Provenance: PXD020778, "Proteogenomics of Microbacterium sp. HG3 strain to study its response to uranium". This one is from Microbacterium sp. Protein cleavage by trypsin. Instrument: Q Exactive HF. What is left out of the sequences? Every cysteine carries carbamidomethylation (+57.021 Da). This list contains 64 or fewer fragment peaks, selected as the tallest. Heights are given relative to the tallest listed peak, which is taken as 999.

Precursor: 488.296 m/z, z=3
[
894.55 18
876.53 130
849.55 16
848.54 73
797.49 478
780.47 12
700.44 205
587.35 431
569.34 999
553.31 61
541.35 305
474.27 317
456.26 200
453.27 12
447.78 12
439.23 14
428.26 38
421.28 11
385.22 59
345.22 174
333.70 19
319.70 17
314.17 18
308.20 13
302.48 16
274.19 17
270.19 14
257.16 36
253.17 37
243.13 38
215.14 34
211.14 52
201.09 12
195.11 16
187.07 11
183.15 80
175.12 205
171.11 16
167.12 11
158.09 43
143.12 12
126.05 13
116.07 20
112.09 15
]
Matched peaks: y1 +R 175.12; y2 +V 274.19; y3 +A 345.22; y4 +E 474.27; y5 +L 587.35; y6 +L 700.44; y7 +P 797.49; y8 +P 894.55; y8²⁺ 447.78; b2 +IR 270.19; b3 +D 385.22; b4 +A 456.26; b5 +L 569.34; b6²⁺ +P 333.70; b8 +PL 876.53; y1-NH3 158.09; y2-NH3 257.16; y7-NH3 780.47; b2-NH3 253.17; b4-NH3 439.23; a4 428.26; a5 541.35; a8 848.54; int(AV-CO) 143.12; int(PP-CO) 167.12; int(AV) 171.11; int(LP-CO) 183.15; int(DA) 187.07; int(PP) 195.11; int(EA) 201.09; int(LP) 211.14; int(LE-CO) 215.14; int(LE) 243.13; int(LPP) 308.20; int(LEA) 314.17; int(LPPL) 421.28; int(PLLE) 453.27; immonium R-NH3 112.09
Proposed peptide: IRDALPPLLEAVR, firm
Mods: none | Elemental formula: C66H115N19O18 | Bonds covered: 11 of 12 | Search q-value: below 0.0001